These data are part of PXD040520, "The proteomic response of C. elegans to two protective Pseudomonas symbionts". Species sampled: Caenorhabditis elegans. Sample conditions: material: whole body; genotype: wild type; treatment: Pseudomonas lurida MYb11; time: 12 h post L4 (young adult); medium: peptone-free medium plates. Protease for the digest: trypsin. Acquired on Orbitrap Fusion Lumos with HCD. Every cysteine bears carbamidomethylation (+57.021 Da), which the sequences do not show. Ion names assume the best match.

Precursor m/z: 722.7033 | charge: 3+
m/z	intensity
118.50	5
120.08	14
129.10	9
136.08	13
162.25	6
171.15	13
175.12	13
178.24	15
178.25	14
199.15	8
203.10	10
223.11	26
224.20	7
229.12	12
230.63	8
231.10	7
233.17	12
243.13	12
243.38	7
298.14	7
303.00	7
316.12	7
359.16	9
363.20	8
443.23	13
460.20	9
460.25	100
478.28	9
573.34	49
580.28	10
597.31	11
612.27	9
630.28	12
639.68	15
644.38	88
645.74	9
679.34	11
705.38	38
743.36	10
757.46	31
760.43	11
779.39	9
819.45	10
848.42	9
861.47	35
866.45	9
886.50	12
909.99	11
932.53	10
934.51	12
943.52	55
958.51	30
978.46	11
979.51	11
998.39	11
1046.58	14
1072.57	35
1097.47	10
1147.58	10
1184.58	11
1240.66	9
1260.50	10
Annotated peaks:
mz,ion
175.12,y1
363.20,y3
460.25,y4
230.63,y4²⁺
573.34,y5
644.38,y6
757.46,y7
886.50,y8
943.52,y9
1072.57,y10
231.10,b2
359.16,b3
460.20,b4
443.23,y4-NH3
1240.66,y12-H2O
630.28,b6-H2O
743.36,b7-H2O
978.46,b9-NH3
203.10,a2
229.12,VE internal
243.13,EI internal
120.08,F immonium
Likeliest peptide: TEQTSTLFSVEGEIALPSTR (very strong)
Chemical formula: C93H152N24O35; Monoisotopic mass: 2165.0852 Da; Error: +1.3 ppm; Intensity explained: 52%; Bond coverage: 12 of 19; Source protein: ER membrane protein complex subunit 7 homolog (C35D10.1, Q8WQG1); Position in protein: 23-42; Observed mass: 2165.088 Da; Residues whose order the peaks leave open: T1-E2, S5-V10, S18-T19